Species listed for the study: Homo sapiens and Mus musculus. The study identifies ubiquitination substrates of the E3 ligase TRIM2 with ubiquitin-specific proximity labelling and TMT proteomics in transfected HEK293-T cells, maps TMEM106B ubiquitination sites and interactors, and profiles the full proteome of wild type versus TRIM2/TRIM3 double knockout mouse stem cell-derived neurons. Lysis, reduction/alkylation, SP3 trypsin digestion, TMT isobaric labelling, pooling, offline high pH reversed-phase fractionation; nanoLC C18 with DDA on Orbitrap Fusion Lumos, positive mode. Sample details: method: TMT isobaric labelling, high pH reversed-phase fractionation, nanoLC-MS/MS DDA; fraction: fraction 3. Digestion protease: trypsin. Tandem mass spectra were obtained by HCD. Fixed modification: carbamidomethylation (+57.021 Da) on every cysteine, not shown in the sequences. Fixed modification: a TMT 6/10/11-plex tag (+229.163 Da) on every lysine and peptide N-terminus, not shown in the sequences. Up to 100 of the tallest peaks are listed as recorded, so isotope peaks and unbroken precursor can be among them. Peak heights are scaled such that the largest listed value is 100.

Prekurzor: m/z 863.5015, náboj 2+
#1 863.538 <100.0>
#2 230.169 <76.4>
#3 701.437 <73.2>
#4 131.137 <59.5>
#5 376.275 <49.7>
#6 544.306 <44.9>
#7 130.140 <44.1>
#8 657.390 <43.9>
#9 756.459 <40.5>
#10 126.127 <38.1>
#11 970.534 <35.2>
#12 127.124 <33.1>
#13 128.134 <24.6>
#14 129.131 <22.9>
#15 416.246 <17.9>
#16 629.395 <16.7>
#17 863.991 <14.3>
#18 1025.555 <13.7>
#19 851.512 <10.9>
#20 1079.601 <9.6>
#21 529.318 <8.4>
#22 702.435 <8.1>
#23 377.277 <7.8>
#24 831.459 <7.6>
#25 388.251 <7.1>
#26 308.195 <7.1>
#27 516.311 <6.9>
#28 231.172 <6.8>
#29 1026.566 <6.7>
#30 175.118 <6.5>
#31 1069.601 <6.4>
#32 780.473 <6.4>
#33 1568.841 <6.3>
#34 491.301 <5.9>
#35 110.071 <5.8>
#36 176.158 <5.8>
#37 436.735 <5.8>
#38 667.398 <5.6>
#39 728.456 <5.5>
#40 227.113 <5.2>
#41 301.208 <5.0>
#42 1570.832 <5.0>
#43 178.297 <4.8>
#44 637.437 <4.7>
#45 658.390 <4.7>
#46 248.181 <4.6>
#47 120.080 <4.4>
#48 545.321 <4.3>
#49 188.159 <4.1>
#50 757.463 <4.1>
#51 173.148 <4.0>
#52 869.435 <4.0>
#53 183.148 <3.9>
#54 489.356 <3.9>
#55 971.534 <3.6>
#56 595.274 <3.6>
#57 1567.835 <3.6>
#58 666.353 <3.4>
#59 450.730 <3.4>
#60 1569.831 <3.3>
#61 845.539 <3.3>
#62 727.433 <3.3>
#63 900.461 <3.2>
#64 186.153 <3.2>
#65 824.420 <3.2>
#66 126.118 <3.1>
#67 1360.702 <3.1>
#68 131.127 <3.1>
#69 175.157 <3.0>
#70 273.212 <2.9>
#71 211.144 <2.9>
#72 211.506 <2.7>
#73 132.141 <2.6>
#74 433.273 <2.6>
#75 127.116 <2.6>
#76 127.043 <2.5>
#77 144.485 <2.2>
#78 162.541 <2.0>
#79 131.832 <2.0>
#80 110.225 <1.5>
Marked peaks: 376.275 = y1 +K | 491.301 = y2 +D | 701.437 = y4 +PL | 970.534 = y7 +PGD | 1069.601 = y8 +V | 416.246 = b1 +W | 544.306 = b2 +Q | 657.390 = b3 +I | 756.459 = b4 +V | 1025.555 = b7 +PGD | 388.251 = a1 | 516.311 = a2 | 629.395 = a3 | 183.148 = int PL-CO | 211.144 = int PL | 595.274 = int PGDPLD | 230.169 = cleaved tag | 126.118 = tag reporter | 126.127 = tag reporter | 127.124 = tag reporter | 128.134 = tag reporter | 129.131 = tag reporter | 130.140 = tag reporter | 131.137 = tag reporter | 132.141 = tag reporter iso1 | 231.172 = cleaved tag iso1 | 377.277 = y1 iso1 | 658.390 = b3 iso1 | 702.435 = y4 iso1 | 757.463 = b4 iso1 | 971.534 = y7 iso1 | 1026.566 = b7 iso1
Plausible peptides:
1. WQIVPGDPLDK (99%)
PTMs: only the fixed ones
Molecular formula: C75[13C]8H130N16[15N]2O21
Error: +1.0 ppm
Explained intensity: 69%
Bonds covered: 7 of 10
Precursor neutral mass: 1724.988 Da
Termini: one end was not made by the enzyme
Residues the ladder does not order: P5-D7, P8-L9